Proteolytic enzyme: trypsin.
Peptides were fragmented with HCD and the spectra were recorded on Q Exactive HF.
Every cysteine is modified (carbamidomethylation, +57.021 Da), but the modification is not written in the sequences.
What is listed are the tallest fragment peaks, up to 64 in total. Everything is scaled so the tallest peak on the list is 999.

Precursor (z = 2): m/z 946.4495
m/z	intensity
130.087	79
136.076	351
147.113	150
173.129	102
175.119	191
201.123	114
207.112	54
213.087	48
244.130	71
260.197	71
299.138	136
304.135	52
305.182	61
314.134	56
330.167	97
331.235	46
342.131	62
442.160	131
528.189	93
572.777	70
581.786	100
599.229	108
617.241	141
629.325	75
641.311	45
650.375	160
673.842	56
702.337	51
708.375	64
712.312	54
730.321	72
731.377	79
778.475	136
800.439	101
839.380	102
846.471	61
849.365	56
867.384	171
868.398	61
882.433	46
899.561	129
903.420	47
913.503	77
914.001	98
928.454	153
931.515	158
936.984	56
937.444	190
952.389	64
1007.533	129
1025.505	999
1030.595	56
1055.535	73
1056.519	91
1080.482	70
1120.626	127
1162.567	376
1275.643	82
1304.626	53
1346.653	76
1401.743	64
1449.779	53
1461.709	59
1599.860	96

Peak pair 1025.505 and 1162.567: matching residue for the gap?
The residue matching the gap of 137.062 is histidine (H), residue mass 137.059.

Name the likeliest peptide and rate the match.
ETEADAIHPGYGFLSER
Assignment confidence: confident, 99%
Also possible: none

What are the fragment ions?
* 175.119 = y1 +R
* 708.375 = y6
* 928.454 = y8 +GY
* 1025.505 = y9 +P
* 1162.567 = y10 +H
* 581.786 = y10++
* 1275.643 = y11 +I
* 673.842 = y12++ +A
* 1461.709 = y13 +D
* 617.241 = b6
* 730.321 = b7 +I
* 867.384 = b8 +H
* 572.777 = y10-H2O++
* 629.325 = y11-H2O++
* 213.087 = b2-H2O
* 342.131 = b3-H2O
* 528.189 = b5-H2O
* 599.229 = b6-H2O
* 712.312 = b7-H2O
* 849.365 = b8-H2O
* 937.444 = precursor-H2O++
* 136.076 = immonium Y
Probably mixed in: TVELDTLLNDKPIQHR, charge 2, m/z 946.52; its peaks: b2 201.123, b3 330.167, y5 650.375, y8 1007.533, y9 1120.626, y12 1449.779